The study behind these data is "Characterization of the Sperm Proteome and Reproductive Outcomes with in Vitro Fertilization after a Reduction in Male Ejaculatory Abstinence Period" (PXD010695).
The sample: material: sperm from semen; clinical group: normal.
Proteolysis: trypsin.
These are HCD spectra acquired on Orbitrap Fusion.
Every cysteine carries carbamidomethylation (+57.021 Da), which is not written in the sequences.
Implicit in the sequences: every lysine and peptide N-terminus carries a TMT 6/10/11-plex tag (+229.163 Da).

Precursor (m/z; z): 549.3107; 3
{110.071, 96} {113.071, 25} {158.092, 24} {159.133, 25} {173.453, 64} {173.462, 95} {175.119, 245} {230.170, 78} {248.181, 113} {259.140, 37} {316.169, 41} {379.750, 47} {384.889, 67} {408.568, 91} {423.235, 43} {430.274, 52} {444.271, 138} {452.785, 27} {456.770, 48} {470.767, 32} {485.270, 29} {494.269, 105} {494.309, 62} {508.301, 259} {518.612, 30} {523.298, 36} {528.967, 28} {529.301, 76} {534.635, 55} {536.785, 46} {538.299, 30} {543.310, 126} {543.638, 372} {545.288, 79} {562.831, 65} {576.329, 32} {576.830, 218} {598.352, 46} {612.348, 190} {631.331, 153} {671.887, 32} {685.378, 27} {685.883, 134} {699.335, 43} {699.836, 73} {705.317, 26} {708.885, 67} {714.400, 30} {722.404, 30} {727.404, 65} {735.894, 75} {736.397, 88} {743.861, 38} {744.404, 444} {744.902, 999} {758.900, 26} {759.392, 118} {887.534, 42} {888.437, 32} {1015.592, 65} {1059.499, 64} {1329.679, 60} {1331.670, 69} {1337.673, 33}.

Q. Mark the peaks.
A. 175.119 y1; 423.235 y3; 494.269 y4; 631.331 y5; 316.169 y5++; 759.392 y6; 888.437 y7; 1059.499 y9; 379.750 b3++; 887.534 b4; 444.271 b4++; 1015.592 b5; 508.301 b5++; 576.830 b6++; 612.348 b7++; 685.883 b8++; 158.092 y1-NH3; 259.140 y2-NH3; 727.404 b9-H2O++; 543.310 parent-H2O+++; 543.638 parent-NH3+++; 110.071 immonium H; 230.170 cleaved tag

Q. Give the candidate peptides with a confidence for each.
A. KGNEQHAFTR
Confidence in the match: 0.99

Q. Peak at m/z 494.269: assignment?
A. That's y4 at m/z 494.269, in other words the last 4 residues (AFTR), charge 1+.